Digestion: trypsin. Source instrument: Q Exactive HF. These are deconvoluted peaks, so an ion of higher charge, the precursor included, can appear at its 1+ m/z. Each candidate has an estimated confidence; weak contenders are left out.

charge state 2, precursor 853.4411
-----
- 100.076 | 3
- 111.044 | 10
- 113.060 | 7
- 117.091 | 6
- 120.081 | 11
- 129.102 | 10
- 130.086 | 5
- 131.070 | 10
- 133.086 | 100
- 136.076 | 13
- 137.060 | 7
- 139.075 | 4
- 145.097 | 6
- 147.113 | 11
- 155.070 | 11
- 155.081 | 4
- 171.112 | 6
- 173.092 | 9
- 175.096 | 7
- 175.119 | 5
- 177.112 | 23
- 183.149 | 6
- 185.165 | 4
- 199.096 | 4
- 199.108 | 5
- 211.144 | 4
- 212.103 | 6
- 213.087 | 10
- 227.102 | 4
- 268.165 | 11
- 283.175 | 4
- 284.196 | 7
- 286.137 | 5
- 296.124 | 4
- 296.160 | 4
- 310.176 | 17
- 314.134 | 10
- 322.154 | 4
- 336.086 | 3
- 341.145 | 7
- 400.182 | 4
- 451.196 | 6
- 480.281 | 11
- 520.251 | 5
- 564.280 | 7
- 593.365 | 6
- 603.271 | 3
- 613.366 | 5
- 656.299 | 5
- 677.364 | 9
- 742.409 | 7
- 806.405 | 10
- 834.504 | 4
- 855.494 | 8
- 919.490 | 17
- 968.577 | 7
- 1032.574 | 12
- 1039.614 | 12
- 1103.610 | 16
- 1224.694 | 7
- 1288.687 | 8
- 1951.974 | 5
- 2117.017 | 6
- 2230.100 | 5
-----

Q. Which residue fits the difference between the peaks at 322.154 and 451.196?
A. The difference is 129.042, which corresponds to glutamate (E), residue mass 129.043.

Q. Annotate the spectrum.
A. 175.119 -> y1, 322.154 -> y2, 451.196 -> y3, 564.280 -> y4, 677.364 -> y5, 806.405 -> y6, 919.490 -> y7, 1032.574 -> y8, 1103.610 -> y9, 1288.687 -> y11, 173.092 -> b2, 603.271 -> b7, 613.366 -> y5-CH4SO, 742.409 -> y6-CH4SO, 855.494 -> y7-CH4SO, 968.577 -> y8-CH4SO, 1039.614 -> y9-CH4SO, 1224.694 -> y11-CH4SO, 155.081 -> b2-H2O, 212.103 -> b3-H2O, 400.182 -> b5-H2O, 656.299 -> b8-H2O, 145.097 -> a2

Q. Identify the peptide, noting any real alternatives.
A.
1. ATGSTGQALLELLEM[+15.9949]R - near certain, 99%

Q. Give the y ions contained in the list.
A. y1, y2, y3, y4, y5, y6, y7, y8, y9 and y11.

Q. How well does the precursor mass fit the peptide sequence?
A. The theoretical value, m/z 853.4431, yields a relative error of -2.3 ppm.

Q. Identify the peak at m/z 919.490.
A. The peak at m/z 919.490 belongs to y7, i.e. the last 7 residues (LELLEMR), charge 1+.

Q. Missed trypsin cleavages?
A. No missed sites.